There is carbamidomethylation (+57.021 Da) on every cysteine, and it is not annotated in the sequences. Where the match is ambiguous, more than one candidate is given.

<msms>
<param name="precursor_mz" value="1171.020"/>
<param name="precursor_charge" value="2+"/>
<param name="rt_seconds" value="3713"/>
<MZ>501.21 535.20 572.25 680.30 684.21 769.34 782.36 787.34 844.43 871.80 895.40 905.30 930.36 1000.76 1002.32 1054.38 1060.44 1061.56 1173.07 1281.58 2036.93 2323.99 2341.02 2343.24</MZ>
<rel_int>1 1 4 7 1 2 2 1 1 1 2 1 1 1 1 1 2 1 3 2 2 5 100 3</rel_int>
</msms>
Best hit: CGSPVASQCIDGTLNTPECFK
Posterior probability: 90%
Runners-up: none found
Mods: only the fixed ones
Formula: C96H153N27O35S3
Intensity explained: 82%
Backbone bonds with an ion: 7 of 20
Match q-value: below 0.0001
Precursor neutral mass: 2340.025 Da
Stretches of unproven order: C1-S3, P4-V5, S7-Q8, C9-I10, D11-L14, N15-T16, P17-K21
Peak labels: 501.21 -> b5, 572.25 -> b6, 680.30 -> y5, 787.34 -> b8, 895.40 -> y7, 1060.44 -> b10, 1281.58 -> y11, 2036.93 -> y18, 2341.02 -> parent

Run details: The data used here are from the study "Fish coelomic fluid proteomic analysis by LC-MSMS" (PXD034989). Proteolytic enzyme: trypsin. MS instrument: timsTOF Pro.